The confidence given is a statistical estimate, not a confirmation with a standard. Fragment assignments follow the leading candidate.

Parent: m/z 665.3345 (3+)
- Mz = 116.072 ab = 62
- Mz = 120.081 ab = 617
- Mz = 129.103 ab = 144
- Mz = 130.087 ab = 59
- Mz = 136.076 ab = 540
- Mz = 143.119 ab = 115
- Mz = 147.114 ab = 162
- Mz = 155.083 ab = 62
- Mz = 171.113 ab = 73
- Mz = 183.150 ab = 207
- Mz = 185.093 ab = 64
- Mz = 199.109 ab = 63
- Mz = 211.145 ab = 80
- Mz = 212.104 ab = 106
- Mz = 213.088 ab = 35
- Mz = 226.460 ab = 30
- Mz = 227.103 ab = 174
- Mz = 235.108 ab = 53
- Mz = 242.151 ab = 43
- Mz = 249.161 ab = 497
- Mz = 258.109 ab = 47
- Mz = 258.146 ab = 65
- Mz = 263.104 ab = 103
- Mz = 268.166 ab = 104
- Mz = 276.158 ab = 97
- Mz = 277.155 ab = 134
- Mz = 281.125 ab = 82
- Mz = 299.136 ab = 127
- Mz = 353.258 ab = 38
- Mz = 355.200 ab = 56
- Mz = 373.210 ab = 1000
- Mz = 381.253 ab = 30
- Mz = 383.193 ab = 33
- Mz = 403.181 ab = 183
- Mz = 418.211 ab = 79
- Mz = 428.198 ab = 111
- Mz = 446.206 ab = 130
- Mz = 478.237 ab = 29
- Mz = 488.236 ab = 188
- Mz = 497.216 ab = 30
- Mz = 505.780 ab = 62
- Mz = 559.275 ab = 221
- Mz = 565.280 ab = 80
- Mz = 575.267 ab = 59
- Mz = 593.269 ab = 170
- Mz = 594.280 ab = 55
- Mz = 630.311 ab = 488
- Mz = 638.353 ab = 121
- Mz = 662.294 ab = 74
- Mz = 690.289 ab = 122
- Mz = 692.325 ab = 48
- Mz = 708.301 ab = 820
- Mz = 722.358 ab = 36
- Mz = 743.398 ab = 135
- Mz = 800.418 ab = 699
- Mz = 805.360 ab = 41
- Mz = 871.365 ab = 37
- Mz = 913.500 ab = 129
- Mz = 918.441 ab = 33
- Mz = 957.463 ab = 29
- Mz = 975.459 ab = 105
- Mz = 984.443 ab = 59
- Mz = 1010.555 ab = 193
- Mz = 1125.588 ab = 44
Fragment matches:
147.114,y1 +K
276.158,y2 +E
373.210,y3 +P
488.236,y4 +D
559.275,y5 +A
630.311,y6 +A
743.398,y7 +L
800.418,y8 +G
913.500,y9 +L
1010.555,y10 +P
505.780,y10²⁺
1125.588,y11 +D
277.155,b2 +LY
722.358,b7
984.443,b9 +FD
129.103,y1-H2O
130.087,y1-NH3
258.146,y2-H2O
355.200,y3-H2O
249.161,a2
143.119,internal LG-CO
155.083,internal PG
171.113,internal LG
183.150,internal PL-CO
185.093,internal DP-CO
199.109,internal PE-CO
211.145,internal PL
212.104,internal PGG
213.088,internal DP
227.103,internal PE
235.108,internal SF
242.151,internal GLA
258.109,internal AAD
263.104,internal FD
268.166,internal PLG
299.136,internal PGGS
381.253,internal PLGL
383.193,internal DPLG
446.206,internal PGGSF
120.081,immonium F
136.076,immonium Y
Candidates, best first: {"LYPGGSFFDPLGLAADPEK": "99%"}
PTMs: none
Molecular formula: C94H136N20O28
Calculated mass: 1992.9833 Da
Precursor mass error: -0.8 ppm
Explained intensity: 75%
Observed mass: 1992.982 Da
Order not fixed by the main ion series: L1-Y2, P3-F7

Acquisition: For digestion, trypsin was used. Which fragmentation method? HCD.